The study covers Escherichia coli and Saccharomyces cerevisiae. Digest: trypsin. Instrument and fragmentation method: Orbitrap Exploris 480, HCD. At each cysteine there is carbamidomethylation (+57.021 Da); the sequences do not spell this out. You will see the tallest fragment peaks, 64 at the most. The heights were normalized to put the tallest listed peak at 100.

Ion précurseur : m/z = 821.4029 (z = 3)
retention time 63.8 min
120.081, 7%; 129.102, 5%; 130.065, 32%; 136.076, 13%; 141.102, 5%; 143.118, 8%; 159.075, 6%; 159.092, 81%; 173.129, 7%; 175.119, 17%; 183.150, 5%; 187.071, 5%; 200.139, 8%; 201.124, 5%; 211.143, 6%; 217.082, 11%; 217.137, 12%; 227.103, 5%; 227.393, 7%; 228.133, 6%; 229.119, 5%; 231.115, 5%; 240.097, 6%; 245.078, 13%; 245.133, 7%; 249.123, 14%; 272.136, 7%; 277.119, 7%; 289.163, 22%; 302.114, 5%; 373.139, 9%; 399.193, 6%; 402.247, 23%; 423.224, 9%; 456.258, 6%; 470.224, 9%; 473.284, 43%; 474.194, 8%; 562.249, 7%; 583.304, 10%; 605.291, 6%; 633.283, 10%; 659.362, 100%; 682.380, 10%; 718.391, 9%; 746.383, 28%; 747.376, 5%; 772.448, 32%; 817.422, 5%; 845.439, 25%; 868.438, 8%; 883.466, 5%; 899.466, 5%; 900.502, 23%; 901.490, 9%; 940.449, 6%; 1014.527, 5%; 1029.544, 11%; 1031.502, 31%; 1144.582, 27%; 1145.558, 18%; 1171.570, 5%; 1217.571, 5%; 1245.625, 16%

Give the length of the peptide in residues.
Residue count: 21.

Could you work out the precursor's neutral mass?
2461.187 Da, obtained as 3 × (m/z − 1.00728).

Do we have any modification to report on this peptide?
None.

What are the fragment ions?
659.362  y5
159.092  imm W
473.284  y4
772.448  y6
1031.502  b10
746.383  b7
1144.582  y9
845.439  b8
402.247  y3
900.502  y7
289.163  y2
175.119  y1
1245.625  y10
245.078  DE internal
136.076  imm Y
1029.544  y8
217.082  TD internal
633.283  b6
583.304  PETAAL internal
470.224  PETAA internal
200.139  LN-28 internal
272.136  y2-17
562.249  b5
228.133  LN internal
159.075  AD-28 internal
456.258  y4-17
605.291  a6
302.114  DW internal
227.103  PE internal
883.466  y7-17
187.071  AD internal
1217.571  b11

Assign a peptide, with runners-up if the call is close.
{"YPETAALVADWTDEQIWALNR": "99%"}

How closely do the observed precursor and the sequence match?
The error is -1.8 ppm relative to the theoretical m/z of 821.4044.

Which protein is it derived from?
Pyruvate dehydrogenase E1 component (aceE, P0AFG9, Escherichia coli), residues 342 to 362.

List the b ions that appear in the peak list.
b5, b6, b7, b8, b10 and b11.